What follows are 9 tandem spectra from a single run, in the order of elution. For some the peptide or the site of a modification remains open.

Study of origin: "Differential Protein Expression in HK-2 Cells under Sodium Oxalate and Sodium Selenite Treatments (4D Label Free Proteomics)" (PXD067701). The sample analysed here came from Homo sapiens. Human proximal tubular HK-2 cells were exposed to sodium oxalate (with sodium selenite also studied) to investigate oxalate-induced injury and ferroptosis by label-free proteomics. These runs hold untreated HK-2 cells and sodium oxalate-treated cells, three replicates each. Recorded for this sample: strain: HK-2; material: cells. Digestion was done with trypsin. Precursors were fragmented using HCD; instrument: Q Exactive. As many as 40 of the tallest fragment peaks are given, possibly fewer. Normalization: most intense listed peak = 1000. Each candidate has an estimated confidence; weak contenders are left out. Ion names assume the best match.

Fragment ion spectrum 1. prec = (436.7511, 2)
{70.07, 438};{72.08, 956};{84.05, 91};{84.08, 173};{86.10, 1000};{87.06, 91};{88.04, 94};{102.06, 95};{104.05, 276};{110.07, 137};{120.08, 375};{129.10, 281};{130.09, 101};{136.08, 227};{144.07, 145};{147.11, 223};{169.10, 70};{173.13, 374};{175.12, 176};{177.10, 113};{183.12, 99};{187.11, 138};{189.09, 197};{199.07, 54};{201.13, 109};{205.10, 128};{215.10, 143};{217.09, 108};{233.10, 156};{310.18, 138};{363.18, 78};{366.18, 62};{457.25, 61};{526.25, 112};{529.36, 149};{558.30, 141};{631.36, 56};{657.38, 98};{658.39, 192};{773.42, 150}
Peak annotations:
| m/z | ion |
|---|---|
| 86.10 | L/I immonium |
| 72.08 | V immonium |
| 658.39 | y6+ |
| 175.12 | y1+ |
| 773.42 | y7+ |
| 529.36 | y5+ |
| 215.10 | b2+ |
| 187.11 | a2+ |
| 102.06 | E immonium |
| 88.04 | D immonium |
| 84.05 | E-H2O immonium |
Suggested sequence: VDEGALLR (confidence 0.75); else something unlisted (confidence 0.25)

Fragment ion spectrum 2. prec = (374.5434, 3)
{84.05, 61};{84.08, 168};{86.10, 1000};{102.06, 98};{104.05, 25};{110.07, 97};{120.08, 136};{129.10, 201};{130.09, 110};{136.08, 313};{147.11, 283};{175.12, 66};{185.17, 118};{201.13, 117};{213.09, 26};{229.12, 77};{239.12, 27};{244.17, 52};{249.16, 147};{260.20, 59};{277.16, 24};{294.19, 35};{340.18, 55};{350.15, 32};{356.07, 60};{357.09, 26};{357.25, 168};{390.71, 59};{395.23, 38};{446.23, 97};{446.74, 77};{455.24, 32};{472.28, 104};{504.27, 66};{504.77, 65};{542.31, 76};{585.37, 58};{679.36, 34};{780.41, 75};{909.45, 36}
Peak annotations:
| m/z | ion |
|---|---|
| 86.10 | L/I immonium |
| 147.11 | y1+ |
| 129.10 | y1-H2O+ |
| 84.08 | K-NH3 immonium |
| 120.08 | F immonium |
| 185.17 | a2+ |
| 201.13 | VE-CO internal |
| 130.09 | y1-NH3+ |
| 102.06 | E immonium |
| 446.23 | y7-H2O++ |
| 110.07 | H immonium |
| 229.12 | VE internal |
| 542.31 | y4+ |
| 780.41 | y6+ |
| 504.77 | y8++ |
| 84.05 | E-H2O immonium |
| 390.71 | y6++ |
| 340.18 | y5++ |
| 395.23 | y3+ |
| 909.45 | y7+ |
| 294.19 | y2+ |
| 679.36 | y5+ |
| 455.24 | y7++ |
| 239.12 | TH internal |
| 277.16 | y2-NH3+ |
Suggested sequence: IVETHFTFK (confidence 0.99)

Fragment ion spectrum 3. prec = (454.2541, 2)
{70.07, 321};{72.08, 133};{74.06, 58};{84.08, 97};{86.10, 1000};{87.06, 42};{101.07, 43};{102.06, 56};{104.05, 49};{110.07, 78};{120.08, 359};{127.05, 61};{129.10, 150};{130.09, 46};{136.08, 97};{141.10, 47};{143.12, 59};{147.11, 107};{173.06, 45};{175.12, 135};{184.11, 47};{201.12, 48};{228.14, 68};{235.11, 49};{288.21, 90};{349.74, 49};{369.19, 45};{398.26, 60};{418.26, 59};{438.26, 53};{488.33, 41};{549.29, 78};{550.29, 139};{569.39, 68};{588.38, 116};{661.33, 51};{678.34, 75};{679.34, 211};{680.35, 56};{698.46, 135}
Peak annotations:
| m/z | ion |
|---|---|
| 86.10 | L/I immonium |
| 120.08 | F immonium |
| 129.10 | y1-H2O+ |
| 72.08 | V immonium |
| 588.38 | y6+ |
| 147.11 | y1+ |
| 84.08 | K-NH3 immonium |
| 418.26 | y4+ |
| 74.06 | T immonium |
| 201.12 | y4-NH3++ |
| 130.09 | y1-NH3+ |
| 173.06 | b2+ |
Suggested sequence: GDFGLATVK (confidence 0.60); else something unlisted (confidence 0.40)

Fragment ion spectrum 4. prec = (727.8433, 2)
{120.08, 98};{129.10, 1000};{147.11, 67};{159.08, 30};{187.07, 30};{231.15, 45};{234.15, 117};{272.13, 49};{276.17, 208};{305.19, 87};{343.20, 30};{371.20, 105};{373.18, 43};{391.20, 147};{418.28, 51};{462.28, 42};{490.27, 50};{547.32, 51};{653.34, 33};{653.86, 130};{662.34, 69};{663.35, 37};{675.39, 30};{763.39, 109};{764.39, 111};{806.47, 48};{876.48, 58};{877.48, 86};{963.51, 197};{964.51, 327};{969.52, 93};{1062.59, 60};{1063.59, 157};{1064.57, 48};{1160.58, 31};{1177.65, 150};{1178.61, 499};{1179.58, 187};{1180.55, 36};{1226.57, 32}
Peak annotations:
| m/z | ion |
|---|---|
| 120.08 | F immonium |
| 663.35 | y6-NH3+ |
| 1226.57 | y11+ |
Suggested sequence: MPTDSQDSLFASR (confidence 0.60); else something unlisted (confidence 0.40)

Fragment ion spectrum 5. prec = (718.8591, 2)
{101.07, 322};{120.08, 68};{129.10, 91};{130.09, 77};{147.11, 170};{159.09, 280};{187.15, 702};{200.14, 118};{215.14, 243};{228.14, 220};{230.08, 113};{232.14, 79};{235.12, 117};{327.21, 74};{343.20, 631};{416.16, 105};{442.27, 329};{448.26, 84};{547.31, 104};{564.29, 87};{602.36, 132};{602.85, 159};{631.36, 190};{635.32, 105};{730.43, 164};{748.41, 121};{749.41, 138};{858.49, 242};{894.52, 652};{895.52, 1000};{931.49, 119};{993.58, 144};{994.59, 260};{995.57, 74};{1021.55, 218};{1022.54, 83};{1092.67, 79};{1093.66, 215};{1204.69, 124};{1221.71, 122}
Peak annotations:
| m/z | ion |
|---|---|
| 101.07 | Q immonium |
| 159.09 | W immonium |
| 858.49 | y8+ |
| 1021.55 | y9+ |
| 631.36 | y6+ |
| 730.43 | y7+ |
| 230.08 | b2+ |
| 416.16 | b3+ |
Suggested sequence: DNWYQVTQGIGR (confidence 0.99)

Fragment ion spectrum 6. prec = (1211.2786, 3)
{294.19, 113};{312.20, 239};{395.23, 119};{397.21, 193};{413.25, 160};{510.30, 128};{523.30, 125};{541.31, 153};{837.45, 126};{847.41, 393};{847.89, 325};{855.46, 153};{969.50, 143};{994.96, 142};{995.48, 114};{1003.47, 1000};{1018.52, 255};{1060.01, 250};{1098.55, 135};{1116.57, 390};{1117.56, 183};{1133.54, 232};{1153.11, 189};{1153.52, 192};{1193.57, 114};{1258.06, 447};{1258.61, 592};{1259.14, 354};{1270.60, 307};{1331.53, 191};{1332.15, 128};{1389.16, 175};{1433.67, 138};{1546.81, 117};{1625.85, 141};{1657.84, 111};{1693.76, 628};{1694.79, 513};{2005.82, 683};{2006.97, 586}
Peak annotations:
| m/z | ion |
|---|---|
| 1003.47 | y17++ |
| 1693.76 | y14+ |
| 847.41 | y14++ |
| 1116.57 | b11+ |
| 1270.60 | y11+ |
| 1018.52 | y9+ |
| 1060.01 | y18++ |
| 312.20 | b3+ |
| 1133.54 | y10+ |
| 397.21 | PIGE internal |
| 413.25 | b4+ |
| 855.46 | b9+ |
| 541.31 | b5+ |
| 969.50 | b10+ |
| 994.96 | y17-NH3++ |
| 1625.85 | b16+ |
| 1433.67 | y12+ |
| 1098.55 | b11-H2O+ |
| 510.30 | PIGEI internal |
| 837.45 | b9-H2O+ |
| 523.30 | b5-H2O+ |
| 395.23 | b4-H2O+ |
| 294.19 | b3-H2O+ |
Suggested sequence: TPITQGTGVNFPIGEIPSQPYYHDMNSGVNLQR as its M+1 isotope (confidence 0.30); else something unlisted (confidence 0.70)

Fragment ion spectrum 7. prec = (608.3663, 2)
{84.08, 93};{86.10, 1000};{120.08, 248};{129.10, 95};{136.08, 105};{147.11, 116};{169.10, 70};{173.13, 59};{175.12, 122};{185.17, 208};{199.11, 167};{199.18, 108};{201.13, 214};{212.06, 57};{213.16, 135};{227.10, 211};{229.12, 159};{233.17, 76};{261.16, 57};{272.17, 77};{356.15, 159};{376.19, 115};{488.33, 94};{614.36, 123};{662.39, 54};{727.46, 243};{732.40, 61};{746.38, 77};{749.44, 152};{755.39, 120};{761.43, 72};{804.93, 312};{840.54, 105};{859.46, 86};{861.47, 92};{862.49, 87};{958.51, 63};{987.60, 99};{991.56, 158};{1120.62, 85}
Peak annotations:
| m/z | ion |
|---|---|
| 86.10 | L/I immonium |
| 120.08 | F immonium |
| 727.46 | y6+ |
| 201.13 | a2+ |
| 229.12 | b2+ |
| 614.36 | y5+ |
| 175.12 | y1+ |
| 376.19 | b3+ |
| 840.54 | y7+ |
| 987.60 | y8+ |
| 272.17 | y2+ |
| 233.17 | IF-CO internal |
| 261.16 | IF internal |
Suggested sequence: DIFIIQTIPR (confidence 0.99)

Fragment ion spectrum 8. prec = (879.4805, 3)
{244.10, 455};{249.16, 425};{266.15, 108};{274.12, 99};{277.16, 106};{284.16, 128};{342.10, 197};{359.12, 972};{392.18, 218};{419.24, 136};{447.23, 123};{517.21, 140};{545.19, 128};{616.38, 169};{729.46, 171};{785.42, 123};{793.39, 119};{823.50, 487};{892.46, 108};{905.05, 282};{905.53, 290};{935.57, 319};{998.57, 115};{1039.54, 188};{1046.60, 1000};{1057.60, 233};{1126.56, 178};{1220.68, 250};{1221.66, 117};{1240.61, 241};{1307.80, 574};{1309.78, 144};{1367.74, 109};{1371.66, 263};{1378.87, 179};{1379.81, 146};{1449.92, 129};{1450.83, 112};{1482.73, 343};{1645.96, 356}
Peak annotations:
| m/z | ion |
|---|---|
| 1046.60 | y20++ |
| 359.12 | b3+ |
| 1307.80 | y12+ |
| 823.50 | y16++ |
| 244.10 | b2+ |
| 1645.96 | y16+ |
| 935.57 | y9+ |
| 342.10 | b3-NH3+ |
| 517.21 | a4+ |
| 545.19 | b4+ |
| 284.16 | PSV internal |
| 447.23 | PSVY internal |
| 266.15 | PSV-H2O internal |
Suggested sequence: DQDWPSVYPVAAPFKPSAVPLPVR (confidence 0.90)

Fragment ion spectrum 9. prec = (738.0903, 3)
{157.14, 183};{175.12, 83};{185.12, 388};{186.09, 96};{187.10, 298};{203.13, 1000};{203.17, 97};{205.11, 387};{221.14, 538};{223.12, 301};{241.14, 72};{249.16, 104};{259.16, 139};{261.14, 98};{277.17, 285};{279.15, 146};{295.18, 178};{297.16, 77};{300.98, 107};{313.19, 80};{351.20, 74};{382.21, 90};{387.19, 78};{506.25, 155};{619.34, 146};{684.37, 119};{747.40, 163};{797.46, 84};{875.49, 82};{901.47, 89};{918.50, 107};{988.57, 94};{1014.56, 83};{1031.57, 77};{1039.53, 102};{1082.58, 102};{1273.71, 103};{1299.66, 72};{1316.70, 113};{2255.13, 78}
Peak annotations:
| m/z | ion |
|---|---|
| 157.14 | a2+ |
| 295.18 | b3-H2O+ |
| 747.40 | y6+ |
| 506.25 | y4+ |
| 619.34 | y5+ |
| 684.37 | b7+ |
| 1316.70 | y11+ |
| 918.50 | y7+ |
| 1082.58 | b11+ |
| 382.21 | b4-H2O+ |
| 901.47 | y7-NH3+ |
| 797.46 | b8+ |
| 1014.56 | y18++ |
| 313.19 | b3+ |
| 387.19 | y3-H2O+ |
| 1031.57 | y8+ |
| 1299.66 | y11-NH3+ |
Suggested sequence: ALQSVGQIVGEVLK[+43.0058]QLTEEK (confidence 0.40); else something unlisted (confidence 0.60)